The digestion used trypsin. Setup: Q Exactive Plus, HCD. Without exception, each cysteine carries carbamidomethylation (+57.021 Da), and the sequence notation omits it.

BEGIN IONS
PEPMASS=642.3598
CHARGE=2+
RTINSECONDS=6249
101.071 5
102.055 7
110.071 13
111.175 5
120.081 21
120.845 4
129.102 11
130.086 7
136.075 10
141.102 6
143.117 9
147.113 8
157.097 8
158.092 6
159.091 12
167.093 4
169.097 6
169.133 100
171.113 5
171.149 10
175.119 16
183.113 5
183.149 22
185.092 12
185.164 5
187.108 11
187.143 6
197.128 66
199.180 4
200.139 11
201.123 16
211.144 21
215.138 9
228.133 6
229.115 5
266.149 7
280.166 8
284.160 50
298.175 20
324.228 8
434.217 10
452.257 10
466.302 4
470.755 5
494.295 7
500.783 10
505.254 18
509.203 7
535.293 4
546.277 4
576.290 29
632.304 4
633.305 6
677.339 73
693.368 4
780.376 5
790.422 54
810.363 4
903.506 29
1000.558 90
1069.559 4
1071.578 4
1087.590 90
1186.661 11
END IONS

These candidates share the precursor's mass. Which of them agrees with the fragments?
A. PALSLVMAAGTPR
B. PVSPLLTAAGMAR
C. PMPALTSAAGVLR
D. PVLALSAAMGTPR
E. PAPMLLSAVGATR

PVSPLLTAAGMAR, choice B.

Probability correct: 0.99
Interpreted peaks: a2 = 169.133; y10 = 1000.558; y11 = 1087.590; y7 = 677.339; b2 = 197.128; y8 = 790.422; b3 = 284.160; y6 = 576.290; y9 = 903.506; int PL-CO = 183.149; int PL = 211.144; int SPL = 298.175; y5 = 505.254; y1 = 175.119; int SP = 185.092; y12 = 1186.661; int VS = 187.108; y10++ = 500.783; y9++ = 452.257; y4 = 434.217; int LT = 215.138; int SP-CO = 157.097; int SPL-H2O = 280.166; int PLL = 324.228; b5 = 494.295; b3-H2O = 266.149; y1-NH3 = 158.092; int LT-CO = 187.143; int VS-H2O = 169.097; a5 = 466.302; y11-H2O++ = 535.293